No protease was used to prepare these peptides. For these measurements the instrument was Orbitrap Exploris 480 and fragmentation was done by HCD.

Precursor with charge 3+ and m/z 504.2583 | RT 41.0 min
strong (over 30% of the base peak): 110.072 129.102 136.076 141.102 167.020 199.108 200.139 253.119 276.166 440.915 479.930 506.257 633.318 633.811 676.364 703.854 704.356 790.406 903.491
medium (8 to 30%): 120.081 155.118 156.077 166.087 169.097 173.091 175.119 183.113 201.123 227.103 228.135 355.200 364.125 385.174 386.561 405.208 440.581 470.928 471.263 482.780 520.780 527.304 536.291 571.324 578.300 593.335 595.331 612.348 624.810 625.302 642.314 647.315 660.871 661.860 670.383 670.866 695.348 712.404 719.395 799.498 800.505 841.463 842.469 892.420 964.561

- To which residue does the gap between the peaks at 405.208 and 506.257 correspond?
  Measured gap 101.049 versus residue mass 101.048: a match to threonine (T).

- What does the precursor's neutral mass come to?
  Using (m/z − 1.00728) × 3, the mass is 1509.753 Da.

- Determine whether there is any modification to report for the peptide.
  None to report.

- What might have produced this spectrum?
  NLQDHLNGLTETR, 0.99

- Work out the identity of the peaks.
  immonium H = 110.072 | y1 = 175.119 | a2 = 200.139 | b2 = 228.135 | y2 = 276.166 | y3 = 405.208 | y4 = 506.257 | y9(2+) = 520.780 | y11-18(2+) = 633.318 | y11-17(2+) = 633.811 | y11(2+) = 642.314 | y6 = 676.364 | y7 = 790.406 | b8 = 892.420 | y8 = 903.491

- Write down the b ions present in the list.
  b2 and b8.

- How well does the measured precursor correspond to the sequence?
  Calculated m/z 504.2585 implies an error of -0.3 ppm.

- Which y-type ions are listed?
  y1, y2, y3, y4, y6, y7, y8, y9 and y11.

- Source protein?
  Fructose-2,6-bisphosphatase TIGAR (TIGAR, Q9NQ88, Homo sapiens), residues 258 to 270.